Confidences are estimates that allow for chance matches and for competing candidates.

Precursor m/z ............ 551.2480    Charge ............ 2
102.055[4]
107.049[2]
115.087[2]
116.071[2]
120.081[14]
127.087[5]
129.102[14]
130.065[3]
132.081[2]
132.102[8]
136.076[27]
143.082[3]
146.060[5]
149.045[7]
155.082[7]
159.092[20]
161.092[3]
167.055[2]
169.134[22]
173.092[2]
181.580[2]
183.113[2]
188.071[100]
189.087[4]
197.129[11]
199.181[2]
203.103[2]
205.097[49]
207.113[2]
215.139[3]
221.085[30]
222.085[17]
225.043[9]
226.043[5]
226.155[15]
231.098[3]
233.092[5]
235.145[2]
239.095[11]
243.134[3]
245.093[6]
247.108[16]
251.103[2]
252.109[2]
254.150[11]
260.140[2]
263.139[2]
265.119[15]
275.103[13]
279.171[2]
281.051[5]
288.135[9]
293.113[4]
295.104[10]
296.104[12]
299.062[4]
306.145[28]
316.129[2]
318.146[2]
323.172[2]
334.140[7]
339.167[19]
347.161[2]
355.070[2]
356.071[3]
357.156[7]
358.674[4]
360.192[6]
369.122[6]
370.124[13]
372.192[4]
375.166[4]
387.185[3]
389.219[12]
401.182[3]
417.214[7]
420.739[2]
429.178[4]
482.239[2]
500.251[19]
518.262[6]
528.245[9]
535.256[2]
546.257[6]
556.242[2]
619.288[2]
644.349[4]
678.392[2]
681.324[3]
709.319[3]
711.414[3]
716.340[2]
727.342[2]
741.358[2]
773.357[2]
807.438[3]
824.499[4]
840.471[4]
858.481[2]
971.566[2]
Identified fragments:
205.097 → y1
306.145 → y2
556.242 → y4
293.113 → b2
546.257 → b5
709.319 → b6
288.135 → y2-H2O
375.166 → y3-H2O
275.103 → b2-H2O
429.178 → b4-H2O
528.245 → b5-H2O
102.055 → a1
265.119 → a2
518.262 → a5
681.324 → a6
254.150 → internal GPV
318.146 → internal YGP
360.192 → internal PVY
417.214 → internal YGPV
136.076 → Imm-Y
159.092 → Imm-W
Peptide candidates:
1. EYGPVYSTW [very high, 99%]
Calculated monoisotopic mass: 1100.4815 Da; Precursor mass error: -0.0 ppm; Share of listed intensity explained: 30%; Bonds covered: 5 of 8; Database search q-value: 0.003; Taxon: Homo sapiens; Observed mass: 1100.481 Da; Residues whose order the peaks leave open: E1-Y2, G3-V5

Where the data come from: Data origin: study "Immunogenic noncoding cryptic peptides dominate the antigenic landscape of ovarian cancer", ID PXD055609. Species of origin: Homo sapiens. Tumor tissue or ascites cells lysed in detergent buffer, precleared on Protein A-Sepharose, HLA class I-peptide complexes immunoaffinity-enriched, peptides eluted with 1% TFA and C18 stage-tip purified; LC-MS/MS on Orbitrap Eclipse, searched against RNA-seq-derived noncoding database. Sample details: clinical group: metastatic ovarian cancer; extract: HLA class I immunopeptidome. Protease digestion: not performed. Mass spectrometer: Orbitrap Eclipse. Fragmentation method: HCD.